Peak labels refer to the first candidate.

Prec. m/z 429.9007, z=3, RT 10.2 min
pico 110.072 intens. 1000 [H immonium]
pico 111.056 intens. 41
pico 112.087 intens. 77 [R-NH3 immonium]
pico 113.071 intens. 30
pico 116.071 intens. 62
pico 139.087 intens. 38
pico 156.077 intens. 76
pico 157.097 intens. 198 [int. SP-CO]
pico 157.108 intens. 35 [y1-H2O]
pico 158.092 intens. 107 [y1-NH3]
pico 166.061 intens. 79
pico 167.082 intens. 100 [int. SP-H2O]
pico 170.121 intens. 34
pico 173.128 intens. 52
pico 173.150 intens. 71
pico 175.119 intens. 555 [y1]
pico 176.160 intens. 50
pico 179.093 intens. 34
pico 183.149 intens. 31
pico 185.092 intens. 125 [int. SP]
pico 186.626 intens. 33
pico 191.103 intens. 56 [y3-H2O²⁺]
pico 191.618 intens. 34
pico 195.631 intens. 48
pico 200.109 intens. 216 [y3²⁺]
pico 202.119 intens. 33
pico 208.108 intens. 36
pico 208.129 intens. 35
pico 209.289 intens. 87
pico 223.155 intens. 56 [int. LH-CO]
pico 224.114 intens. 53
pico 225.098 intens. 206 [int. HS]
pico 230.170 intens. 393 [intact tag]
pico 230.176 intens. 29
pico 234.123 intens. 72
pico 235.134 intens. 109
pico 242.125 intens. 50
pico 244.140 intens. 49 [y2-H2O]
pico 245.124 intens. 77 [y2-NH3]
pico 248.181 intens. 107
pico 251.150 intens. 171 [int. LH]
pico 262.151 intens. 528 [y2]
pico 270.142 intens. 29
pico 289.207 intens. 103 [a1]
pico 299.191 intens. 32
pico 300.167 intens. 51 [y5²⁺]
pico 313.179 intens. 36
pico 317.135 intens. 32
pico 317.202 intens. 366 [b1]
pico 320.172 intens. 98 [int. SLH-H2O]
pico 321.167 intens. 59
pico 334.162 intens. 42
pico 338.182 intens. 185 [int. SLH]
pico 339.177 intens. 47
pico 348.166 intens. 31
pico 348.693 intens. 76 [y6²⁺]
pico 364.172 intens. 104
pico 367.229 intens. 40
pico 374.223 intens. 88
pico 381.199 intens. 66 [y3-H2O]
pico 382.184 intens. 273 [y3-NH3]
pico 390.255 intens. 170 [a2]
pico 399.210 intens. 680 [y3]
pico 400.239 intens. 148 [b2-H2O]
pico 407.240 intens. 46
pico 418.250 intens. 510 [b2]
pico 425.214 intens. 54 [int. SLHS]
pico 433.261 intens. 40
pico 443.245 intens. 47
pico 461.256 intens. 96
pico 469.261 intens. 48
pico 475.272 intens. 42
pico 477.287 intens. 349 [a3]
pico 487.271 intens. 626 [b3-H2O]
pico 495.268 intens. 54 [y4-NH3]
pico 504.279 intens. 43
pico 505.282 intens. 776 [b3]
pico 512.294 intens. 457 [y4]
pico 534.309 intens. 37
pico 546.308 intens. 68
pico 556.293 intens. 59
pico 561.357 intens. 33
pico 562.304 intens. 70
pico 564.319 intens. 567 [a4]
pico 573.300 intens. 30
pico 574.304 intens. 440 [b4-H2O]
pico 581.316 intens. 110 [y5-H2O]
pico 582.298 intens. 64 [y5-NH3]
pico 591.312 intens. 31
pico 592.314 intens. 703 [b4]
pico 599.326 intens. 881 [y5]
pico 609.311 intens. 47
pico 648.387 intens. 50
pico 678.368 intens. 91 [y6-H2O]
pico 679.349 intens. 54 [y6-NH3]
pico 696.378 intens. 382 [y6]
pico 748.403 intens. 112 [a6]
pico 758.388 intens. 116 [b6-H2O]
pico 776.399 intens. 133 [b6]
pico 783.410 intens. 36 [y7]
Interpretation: (+229.16)-STSSPSLHSR
Match confidence: firm, 99%
Modifications: a TMT 6/10/11-plex tag on the N-terminus; Elemental formula: C50[13C]4H91N16[15N]O19; Precursor mass error: +1.6 ppm; Explained intensity: 83%; Protein: Anaphase-promoting complex subunit 1 (ANAPC1, Q9H1A4); Residues: 331-340; Precursor neutral mass: 1286.680 Da

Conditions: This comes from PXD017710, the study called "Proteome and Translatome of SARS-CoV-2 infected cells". Organism: Homo sapiens. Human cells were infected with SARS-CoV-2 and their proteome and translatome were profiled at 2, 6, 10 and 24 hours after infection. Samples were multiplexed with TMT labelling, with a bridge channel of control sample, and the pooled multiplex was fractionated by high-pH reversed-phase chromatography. Digested with trypsin. The fragmentation method was HCD, and the measurements were made on Q Exactive HF.